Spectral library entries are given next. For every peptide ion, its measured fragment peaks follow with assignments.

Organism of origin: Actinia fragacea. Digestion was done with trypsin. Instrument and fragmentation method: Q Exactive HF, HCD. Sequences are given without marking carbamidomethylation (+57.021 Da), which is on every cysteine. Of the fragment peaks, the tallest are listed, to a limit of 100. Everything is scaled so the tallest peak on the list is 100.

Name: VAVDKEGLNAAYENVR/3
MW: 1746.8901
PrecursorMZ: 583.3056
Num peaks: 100
101.071 7
102.056 8 immonium E
104.053 9
110.072 22
115.087 10
120.081 20
129.103 71
130.087 7
133.043 7
136.076 66 immonium Y
143.118 100 a2
147.113 11
150.059 10
158.093 7 y1-NH3
167.082 6
171.113 88 b2
175.119 47 y1
183.113 5
183.149 6
185.165 9
186.088 5 internal NA
187.072 5 internal EG
201.124 8
207.113 7 internal AY-CO
209.093 6
209.140 12
210.133 8
216.098 5 internal EN-CO
225.098 8
225.160 5
226.119 32
235.108 6 internal AY
237.135 14
244.093 11 internal EN
244.130 23 internal DK
249.124 5
260.107 5
265.118 5
270.181 5 b3
315.166 6 internal KEG
325.188 6
338.183 5
340.672 7 y5++
343.161 5 internal ENV
343.199 5 internal VDK
355.162 5 internal DKE-H2O
358.143 11
369.686 27
373.171 8 internal DKE
375.170 17
388.230 24 y3
451.219 8
454.231 5
472.241 8 internal VDKE
484.668 5
493.674 6
499.266 5 b10++
517.273 42 y4
524.241 5
525.270 6 y9++
543.278 13
561.224 7
574.231 10
589.296 10
641.310 9
641.373 7
642.349 8 b6
657.321 5
674.347 7
679.341 5
680.336 100 y5
688.339 5
699.364 5 b7
712.412 9
733.331 7
738.364 40
739.865 16 y13++
750.372 9
751.373 68 y6
756.389 7
780.889 5 y14-NH3++
781.389 5 y14-NH3++ isotope
789.400 18 y14++
812.452 6 b8
822.410 37 y7
824.918 15 y15++
825.496 10
827.427 10
832.401 6
864.413 9
898.464 6
901.426 10
933.458 5
936.452 36 y8
991.358 8
995.453 6
1049.536 7 y9
1089.530 5 y10-NH3
1106.558 41 y10
1235.601 26 y11
Confidence: 99%

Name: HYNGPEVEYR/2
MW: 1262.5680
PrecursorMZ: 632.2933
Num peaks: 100
101.072 9
102.056 7 immonium E
110.072 100 immonium H
113.071 3
120.081 4
129.103 49
130.087 16
133.043 5
136.076 35 immonium Y
138.067 7
141.066 7
141.103 5
143.118 5
145.097 6
147.113 37
158.093 26 y1-NH3
159.077 3
171.113 6
173.092 8
175.119 17 y1
185.165 5
186.088 27
200.104 7
201.124 23
215.139 10
221.104 4
223.155 4
226.119 7
228.113 4
229.119 22
239.114 4
240.134 5
243.134 20
244.093 3
248.115 5
249.099 8
258.145 7
262.140 12
268.130 3
273.135 42 a2
276.156 11
284.125 3 internal GPE
285.156 17
301.130 36 b2
301.150 3
310.177 13
312.156 6
330.167 5
338.183 20 y2
357.222 5
361.208 7
363.141 5
381.213 3
383.192 6 internal GPEV
389.240 9
390.243 13
397.162 14 b3-H2O
482.723 10
506.214 9
518.240 16
519.281 5
533.246 11
547.308 3
563.303 4
566.292 3 y4
610.979 12
611.314 12
611.646 8
611.791 6
612.303 3
614.360 3
615.317 3
621.242 12
623.784 6 prec-NH3++
623.836 7
624.278 8
698.334 3
749.861 7
750.285 18
792.390 7 y6
806.406 8
806.905 9
812.416 3
814.478 6
827.380 9
849.411 13 y7
855.940 5
863.366 16
878.383 3
885.517 5
934.403 11
937.397 4
946.428 8 y8-NH3
963.453 40 y8
966.418 3
999.560 11
1013.578 3
1035.452 16
1065.486 5
1126.515 25 y9
Confidence: 99%

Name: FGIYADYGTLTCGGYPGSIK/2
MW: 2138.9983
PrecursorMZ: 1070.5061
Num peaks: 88
103.251 2
120.081 10 immonium F
129.103 3 y1-H2O
133.043 3 immonium C(cam)
136.076 23 immonium Y
136.318 3
142.293 3
145.312 3
147.113 8 y1
175.120 3
205.098 11 b2
207.113 4 internal YA-CO
210.082 19
218.145 2
221.090 3 internal YG
228.136 3
235.109 3 internal YA
242.114 3 internal PGS
242.150 3
244.094 5
246.110 3
252.135 6
260.198 3 y2
273.160 4
276.135 4
290.187 4 a3
303.171 3
303.786 5
311.997 2
318.182 26 b3
322.573 3
327.202 4
334.177 6 internal GIY
337.186 3
350.136 13 internal YAD
355.197 6 internal PGSI
357.141 15
373.208 3 internal GTLT
387.133 4
404.249 4 y4
405.213 7 internal GIYA
436.224 7
437.318 3
439.199 5
453.251 10 a4
470.227 14
481.245 6 b4
483.186 3
483.293 7 y5-H2O
501.270 2
501.303 100 y5
524.286 6
553.263 4
571.273 6
621.235 3
621.295 3
649.295 5 b6-H2O
664.365 9 y6
667.308 8 b6
682.302 7
721.385 6 y7
738.340 3
778.410 15 y8
790.995 3
792.331 3
830.373 3 b7
887.387 3 b8
903.410 3 y17-NH3++
938.445 18 y9
939.435 10
947.906 4
974.411 3
1039.489 29 y10
1041.482 5
1121.859 3
1133.536 4
1152.570 14 y11
1253.612 12 y12
1292.623 5 y13-H2O
1310.643 35 y13
1388.742 11
1473.702 16 y14
1528.750 5
1570.735 4 y15-H2O
1588.737 14 y15
1589.737 19 y15 isotope
1659.760 14 y16
1822.821 4 y17
Confidence: 99%